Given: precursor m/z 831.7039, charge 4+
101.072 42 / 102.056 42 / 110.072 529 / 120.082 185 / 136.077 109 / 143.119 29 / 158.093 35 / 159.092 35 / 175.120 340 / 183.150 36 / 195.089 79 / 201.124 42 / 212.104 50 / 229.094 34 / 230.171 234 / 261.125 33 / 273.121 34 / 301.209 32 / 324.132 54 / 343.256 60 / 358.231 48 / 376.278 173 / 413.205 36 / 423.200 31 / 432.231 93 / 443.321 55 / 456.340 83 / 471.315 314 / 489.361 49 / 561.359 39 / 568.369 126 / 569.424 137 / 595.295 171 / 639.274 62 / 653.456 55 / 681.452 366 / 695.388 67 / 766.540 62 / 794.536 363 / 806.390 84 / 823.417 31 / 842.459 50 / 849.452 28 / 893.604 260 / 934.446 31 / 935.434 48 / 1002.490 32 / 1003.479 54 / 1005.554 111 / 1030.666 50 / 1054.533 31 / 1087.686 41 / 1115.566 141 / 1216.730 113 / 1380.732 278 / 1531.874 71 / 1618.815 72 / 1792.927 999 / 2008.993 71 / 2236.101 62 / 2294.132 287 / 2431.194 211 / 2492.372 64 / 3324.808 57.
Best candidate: (tmt)-AGLPLLVHGEVTDPSIDIFDREAVFIDR, probability 99%
PTMs: a TMT 6/10/11-plex tag on the N-terminus; Precursor error: +3.0 ppm; Intensity explained: 73%; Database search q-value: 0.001; From protein: Dihydroorotase (pyrC, Q0KEE2); Location: 130-157; Species: Cupriavidus necator; Neutral mass: 3322.786 Da; Order not fixed by the main ion series: T12-D13, P14-D17, I18-D20, E22-D27
Assignments: 102.056 = immonium E, 110.072 = immonium H, 120.082 = immonium F, 158.093 = y1-NH3, 175.120 = y1, 195.089 = int. HG, 201.124 = int. VT, 230.171 = intact tag, 273.121 = y2-NH3, 301.209 = b1, 324.132 = int. HGE, 358.231 = b2, 413.205 = int. VTDP, 423.200 = int. VHGE, 443.321 = a3, 471.315 = b3, 568.369 = b4, 653.456 = a5, 681.452 = b5, 766.540 = a6, 794.536 = b6, 849.452 = y7, 893.604 = b7, 1005.554 = y8, 1030.666 = b8, 1054.533 = y18 2+, 1087.686 = b9, 1216.730 = b10, 1380.732 = y11, 1531.874 = b13, 1792.927 = y15, 2008.993 = y17, 2294.132 = y20, 2431.194 = y21

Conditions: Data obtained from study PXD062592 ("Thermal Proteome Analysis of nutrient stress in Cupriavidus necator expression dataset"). The specimen is from Cupriavidus necator H16. The study examines how Cupriavidus necator H16 responds to nitrogen limitation, which induces PHA bioplastic production. Cells were grown 48 h in minimal gluconate medium with full or limited ammonium. They were compared by expression proteomics and by TMT-labelled thermal proteome profiling of intact cells across a heat gradient. The sample: strain: H16; material: cells. The proteins underwent trypsin digestion. The mass spectrometer was Q Exactive. Multiply charged fragments may be listed at their singly charged m/z, since the data were charge-deconvoluted.